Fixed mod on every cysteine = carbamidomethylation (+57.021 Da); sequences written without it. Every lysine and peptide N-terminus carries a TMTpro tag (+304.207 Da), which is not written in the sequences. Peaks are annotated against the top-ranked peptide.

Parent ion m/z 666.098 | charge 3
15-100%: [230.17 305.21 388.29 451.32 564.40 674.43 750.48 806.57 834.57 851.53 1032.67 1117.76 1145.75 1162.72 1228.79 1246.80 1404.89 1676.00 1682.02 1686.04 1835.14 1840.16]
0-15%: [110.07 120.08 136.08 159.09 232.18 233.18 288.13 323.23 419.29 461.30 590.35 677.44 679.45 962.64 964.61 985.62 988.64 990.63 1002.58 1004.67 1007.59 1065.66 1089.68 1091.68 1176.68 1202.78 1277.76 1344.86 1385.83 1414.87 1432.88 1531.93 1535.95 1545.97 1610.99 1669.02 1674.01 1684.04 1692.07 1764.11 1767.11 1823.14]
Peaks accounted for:
159.09	imm. W
288.13	internal-TW
305.21	intact tag
451.32	y1
564.40	y2
750.48	y3
806.57	a2
834.57	b2
851.53	y4
964.61	y5
1004.67	a4
1032.67	b4
1065.66	y6
1117.76	a5
1145.75	b5
1162.72	y7
1228.79	b6-18
1246.80	b6
1404.89	a7
1414.87	b7-18
1432.88	b7
1545.97	b8
Candidate: PKPTITWLK 99%
PTMs: only the fixed ones; Intensity explained: 50%; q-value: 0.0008; Taxon: Python bivittatus

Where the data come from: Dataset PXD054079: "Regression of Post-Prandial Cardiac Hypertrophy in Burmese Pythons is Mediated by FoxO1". The sample was prepared from Python bivittatus. The sample: material: heart ventricle tissue; mixed: pooled feeding timepoints (TMT multiplex). Digestion protease: trypsin. Acquired on Q Exactive HF-X. Where isotope peaks gave a fragment's charge, it was converted to its singly charged m/z.